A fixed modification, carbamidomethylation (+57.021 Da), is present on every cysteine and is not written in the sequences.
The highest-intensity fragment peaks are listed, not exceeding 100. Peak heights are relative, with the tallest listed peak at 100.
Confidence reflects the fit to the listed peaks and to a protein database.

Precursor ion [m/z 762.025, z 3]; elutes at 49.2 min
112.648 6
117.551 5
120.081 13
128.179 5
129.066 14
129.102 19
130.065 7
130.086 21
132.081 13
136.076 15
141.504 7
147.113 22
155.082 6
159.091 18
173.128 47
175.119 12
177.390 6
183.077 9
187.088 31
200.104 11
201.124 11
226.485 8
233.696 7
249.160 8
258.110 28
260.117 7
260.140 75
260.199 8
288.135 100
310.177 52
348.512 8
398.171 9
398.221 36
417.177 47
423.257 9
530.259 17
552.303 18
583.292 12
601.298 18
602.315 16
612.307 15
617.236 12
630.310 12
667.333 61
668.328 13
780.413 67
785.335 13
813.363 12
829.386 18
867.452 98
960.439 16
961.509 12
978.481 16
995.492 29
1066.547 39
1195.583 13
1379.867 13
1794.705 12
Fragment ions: [(288.135, "b2+"), (867.452, "y7+"), (260.140, "a2+"), (780.413, "y6+"), (667.333, "y5+"), (310.177, "y2+"), (417.177, "b3+"), (173.128, "internal SI-CO"), (1066.547, "y9+"), (995.492, "y8+"), (258.110, "internal QE"), (147.113, "y1+"), (130.086, "y1-NH3+"), (129.102, "y1-H2O+"), (159.091, "immonium W"), (829.386, "b7+"), (552.303, "y4+"), (601.298, "b5+"), (530.259, "b4+"), (978.481, "y8-NH3+"), (136.076, "immonium Y"), (1195.583, "y10+"), (583.292, "b5-H2O+"), (201.124, "internal SI"), (200.104, "internal AQ"), (423.257, "y3+")]
Top candidate: TWELANNMQEAQSIDEIYK as its M+1 isotope
Confidence: 0.90
Competing matches: n/a
Calculated monoisotopic mass: 2282.0525 Da
Intensity explained: 70%
Backbone bonds with an ion: 15 of 18
Organism: Homo sapiens
Observed mass: 2283.053 Da (M+1 peak)
Order taken from the database: T1-W2, M8-Q9

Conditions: The material is from Homo sapiens. Protease: trypsin. Spectra were acquired by HCD fragmentation.